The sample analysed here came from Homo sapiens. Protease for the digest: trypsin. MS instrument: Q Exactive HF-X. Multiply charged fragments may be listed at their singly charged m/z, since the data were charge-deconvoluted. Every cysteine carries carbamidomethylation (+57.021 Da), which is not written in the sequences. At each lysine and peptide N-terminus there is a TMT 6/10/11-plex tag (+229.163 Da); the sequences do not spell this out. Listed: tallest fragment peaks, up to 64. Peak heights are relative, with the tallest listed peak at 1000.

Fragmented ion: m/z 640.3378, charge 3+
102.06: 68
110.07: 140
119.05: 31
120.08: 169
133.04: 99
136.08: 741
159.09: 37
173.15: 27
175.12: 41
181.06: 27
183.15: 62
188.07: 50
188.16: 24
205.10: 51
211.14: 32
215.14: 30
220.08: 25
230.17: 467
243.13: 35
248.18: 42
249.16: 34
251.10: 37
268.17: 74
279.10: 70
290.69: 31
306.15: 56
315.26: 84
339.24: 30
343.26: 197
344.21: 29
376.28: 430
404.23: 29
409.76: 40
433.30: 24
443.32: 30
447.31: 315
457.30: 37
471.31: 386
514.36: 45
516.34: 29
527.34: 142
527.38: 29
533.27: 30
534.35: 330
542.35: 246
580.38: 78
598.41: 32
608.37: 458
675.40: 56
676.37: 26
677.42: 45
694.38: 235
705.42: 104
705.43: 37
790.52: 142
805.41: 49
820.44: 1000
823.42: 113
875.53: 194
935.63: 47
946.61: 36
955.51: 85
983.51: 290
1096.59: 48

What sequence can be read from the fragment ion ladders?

Precursor: m/z 640.3378; charge: 3+; neutral mass: 1917.992 Da.

y series, read from the C-terminus, beginning at water plus a proton (19.018):
y1 376.28: +357.26 = K(+229.16)
y2 447.31: +71.03 = A
y3 534.35: +87.04 = S
y4 694.38: +160.03 = C(+57.02)
y5 823.42: +129.04 = E
Remainder from the last y ion to MH+: 1095.58 = residues left unassigned

In the b series, reading runs from the N-terminus and begins at a proton (1.007):
b1 343.26: +342.25 = L/I with the terminal +229.16
b2 471.31: +128.05 = Q
b3 542.35: +71.04 = A
b4 705.42: +163.07 = Y
b5 820.44: +115.02 = D
b6 983.51: +163.07 = Y
b7 1096.59: +113.08 = L/I

IQAYDYLECSAK is the matched peptide, and its calculated mass is 1917.991 Da. The ladders do not distinguish L from I.

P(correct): 99%
Interpreted peaks: 376.28 -> y1; 447.31 -> y2; 534.35 -> y3; 694.38 -> y4; 823.42 -> y5; 343.26 -> b1; 471.31 -> b2; 542.35 -> b3; 705.42 -> b4; 820.44 -> b5; 983.51 -> b6; 1096.59 -> b7; 516.34 -> y3-H2O; 676.37 -> y4-H2O; 805.41 -> y5-H2O; 315.26 -> a1; 443.32 -> a2; 514.36 -> a3; 677.42 -> a4; 955.51 -> a6; 215.14 -> int. LE-CO; 243.13 -> int. LE; 251.10 -> int. YD-CO; 279.10 -> int. YD; 102.06 -> E immonium; 133.04 -> C(cam) immonium; 136.08 -> Y immonium; 230.17 -> whole tag